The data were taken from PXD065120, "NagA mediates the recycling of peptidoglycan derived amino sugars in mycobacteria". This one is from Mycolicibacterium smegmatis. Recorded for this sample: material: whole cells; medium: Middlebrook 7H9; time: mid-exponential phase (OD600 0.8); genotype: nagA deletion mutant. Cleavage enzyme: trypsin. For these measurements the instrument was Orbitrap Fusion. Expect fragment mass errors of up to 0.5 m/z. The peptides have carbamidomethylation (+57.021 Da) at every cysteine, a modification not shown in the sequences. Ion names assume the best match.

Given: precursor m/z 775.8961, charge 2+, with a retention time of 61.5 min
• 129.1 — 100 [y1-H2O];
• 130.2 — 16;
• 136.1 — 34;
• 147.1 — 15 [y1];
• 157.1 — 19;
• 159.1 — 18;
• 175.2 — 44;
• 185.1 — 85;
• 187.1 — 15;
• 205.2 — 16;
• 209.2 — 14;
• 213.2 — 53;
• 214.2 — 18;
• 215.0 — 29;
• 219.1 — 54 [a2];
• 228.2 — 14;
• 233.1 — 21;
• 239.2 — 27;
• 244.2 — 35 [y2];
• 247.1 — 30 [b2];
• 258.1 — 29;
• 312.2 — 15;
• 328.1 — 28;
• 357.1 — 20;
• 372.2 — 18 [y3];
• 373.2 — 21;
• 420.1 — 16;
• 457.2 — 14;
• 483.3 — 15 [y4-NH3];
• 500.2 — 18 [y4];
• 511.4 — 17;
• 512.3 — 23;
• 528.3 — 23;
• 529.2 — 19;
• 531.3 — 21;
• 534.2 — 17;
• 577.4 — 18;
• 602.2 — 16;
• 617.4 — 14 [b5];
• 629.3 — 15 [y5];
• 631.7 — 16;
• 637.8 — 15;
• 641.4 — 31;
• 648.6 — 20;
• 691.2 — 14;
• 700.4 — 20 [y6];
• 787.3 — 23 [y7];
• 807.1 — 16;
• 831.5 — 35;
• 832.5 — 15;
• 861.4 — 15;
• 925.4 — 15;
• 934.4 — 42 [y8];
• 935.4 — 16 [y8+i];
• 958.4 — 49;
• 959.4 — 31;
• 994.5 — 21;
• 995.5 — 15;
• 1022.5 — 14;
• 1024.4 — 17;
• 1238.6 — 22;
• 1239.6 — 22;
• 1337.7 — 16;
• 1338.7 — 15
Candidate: FVEQIFSAEQQPK [very strong]
Modifications: none
Chemical formula: C71H107N17O22
Calculated mass: 1549.7777 Da
Precursor error: -0.0 ppm
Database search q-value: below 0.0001